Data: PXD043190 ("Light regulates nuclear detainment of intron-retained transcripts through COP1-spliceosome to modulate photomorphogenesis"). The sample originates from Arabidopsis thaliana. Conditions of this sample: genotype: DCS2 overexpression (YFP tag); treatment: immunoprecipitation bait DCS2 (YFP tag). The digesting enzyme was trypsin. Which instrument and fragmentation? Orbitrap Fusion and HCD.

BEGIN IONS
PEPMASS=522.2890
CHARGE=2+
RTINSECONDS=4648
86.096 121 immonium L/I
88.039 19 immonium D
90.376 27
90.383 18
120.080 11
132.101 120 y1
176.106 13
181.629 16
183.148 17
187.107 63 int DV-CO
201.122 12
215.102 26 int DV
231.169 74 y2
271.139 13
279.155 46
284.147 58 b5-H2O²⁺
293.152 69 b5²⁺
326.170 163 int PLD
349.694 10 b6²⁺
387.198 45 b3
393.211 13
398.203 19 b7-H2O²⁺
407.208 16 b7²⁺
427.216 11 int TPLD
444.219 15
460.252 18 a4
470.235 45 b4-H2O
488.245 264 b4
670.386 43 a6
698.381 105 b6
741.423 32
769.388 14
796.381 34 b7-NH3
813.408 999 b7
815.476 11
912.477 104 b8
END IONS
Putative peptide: RTETPLDVL (confidence 99%)
Elemental formula: C45H78N12O16; Calculated monoisotopic mass: 1042.5659 Da; Error: -2.3 ppm; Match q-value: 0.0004; Measured neutral mass: 1042.563 Da; Termini: one end was not made by the enzyme; Order not fixed by the main ion series: R1-E3